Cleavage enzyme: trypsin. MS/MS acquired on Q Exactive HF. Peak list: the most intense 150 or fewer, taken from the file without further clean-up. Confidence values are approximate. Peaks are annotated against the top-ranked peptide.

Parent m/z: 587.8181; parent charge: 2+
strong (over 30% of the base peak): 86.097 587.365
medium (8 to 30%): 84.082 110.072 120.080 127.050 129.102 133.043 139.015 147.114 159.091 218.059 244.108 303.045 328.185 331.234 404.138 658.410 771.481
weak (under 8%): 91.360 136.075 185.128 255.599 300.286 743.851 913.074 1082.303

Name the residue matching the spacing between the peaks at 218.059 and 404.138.
A gap of 186.079 fits tryptophan (W), residue mass 186.079.

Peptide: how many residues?
The peptide has 10 residues.

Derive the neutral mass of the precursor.
1173.622 Da; that is (m/z − 1.00728) times 2.

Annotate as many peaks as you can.
147.114 is y1 +K; 331.234 is y3 +AL; 658.410 is y6 +DLV; 771.481 is y7 +I; 218.059 is b2 +C[Carbamidomethyl]G; 404.138 is b3 +W; 129.102 is y1-H2O; 133.043 is a1; 185.128 is int AL; 244.108 is int GW; 328.185 is int DLV; 84.082 is K-NH3 immonium; 86.097 is L/I immonium; 159.091 is W immonium

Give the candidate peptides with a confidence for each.
C[Carbamidomethyl]GWIDLVALK
Confidence: 99%